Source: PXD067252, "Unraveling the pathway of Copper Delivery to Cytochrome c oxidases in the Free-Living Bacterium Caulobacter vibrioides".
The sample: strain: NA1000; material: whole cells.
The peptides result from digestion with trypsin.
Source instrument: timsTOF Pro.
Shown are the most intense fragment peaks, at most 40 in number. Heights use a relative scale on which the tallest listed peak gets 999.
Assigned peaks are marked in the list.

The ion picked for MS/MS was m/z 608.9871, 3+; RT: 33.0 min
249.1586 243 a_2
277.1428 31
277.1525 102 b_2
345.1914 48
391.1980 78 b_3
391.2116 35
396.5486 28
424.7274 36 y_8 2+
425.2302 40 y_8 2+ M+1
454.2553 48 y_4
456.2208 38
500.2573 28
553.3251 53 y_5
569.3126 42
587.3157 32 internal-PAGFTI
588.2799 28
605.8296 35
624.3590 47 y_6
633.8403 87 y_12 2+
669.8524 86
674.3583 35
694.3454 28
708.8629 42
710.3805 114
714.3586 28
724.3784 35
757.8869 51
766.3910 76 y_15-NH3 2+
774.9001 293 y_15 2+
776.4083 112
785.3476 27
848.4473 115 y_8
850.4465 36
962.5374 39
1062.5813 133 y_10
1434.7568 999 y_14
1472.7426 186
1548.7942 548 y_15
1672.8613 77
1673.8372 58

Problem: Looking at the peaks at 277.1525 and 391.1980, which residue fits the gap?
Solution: The two peaks differ by 114.0455; this matches asparagine (N), residue mass 114.0429.

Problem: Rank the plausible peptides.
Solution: YINPAGFTIHSAVHAAR
Confidence: very high, 99%